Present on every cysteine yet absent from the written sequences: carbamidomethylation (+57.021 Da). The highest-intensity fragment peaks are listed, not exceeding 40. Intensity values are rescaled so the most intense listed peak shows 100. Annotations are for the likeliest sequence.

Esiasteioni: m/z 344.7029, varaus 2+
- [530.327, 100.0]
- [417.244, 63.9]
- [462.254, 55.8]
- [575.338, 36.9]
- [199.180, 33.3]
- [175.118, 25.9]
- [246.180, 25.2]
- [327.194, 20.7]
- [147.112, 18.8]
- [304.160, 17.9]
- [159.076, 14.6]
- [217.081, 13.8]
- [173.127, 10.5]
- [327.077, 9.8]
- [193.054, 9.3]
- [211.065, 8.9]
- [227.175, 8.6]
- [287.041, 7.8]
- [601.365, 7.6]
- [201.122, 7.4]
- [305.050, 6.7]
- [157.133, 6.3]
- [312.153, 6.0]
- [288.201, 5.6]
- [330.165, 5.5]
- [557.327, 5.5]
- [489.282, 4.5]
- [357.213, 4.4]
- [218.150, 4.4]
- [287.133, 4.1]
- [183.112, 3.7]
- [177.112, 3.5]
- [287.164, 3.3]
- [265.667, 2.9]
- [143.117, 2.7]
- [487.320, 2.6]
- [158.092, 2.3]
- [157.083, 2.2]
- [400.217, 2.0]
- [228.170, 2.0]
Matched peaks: 147.112 is y1+ | 159.076 is b2+ | 201.122 is y2-NH3+ | 218.150 is y2+ | 265.667 is y5++ | 400.217 is b4+ | 417.244 is y4+ | 530.327 is y5+ | 601.365 is y6+
Top hit: SALQAAK (50%); or SAIQAAK (50%)
I/L variants: identical fragment masses.
Observed mass: 687.391 Da

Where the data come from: The biological material was derived from Homo sapiens. The protease here was trypsin. MS/MS acquired on Q Exactive.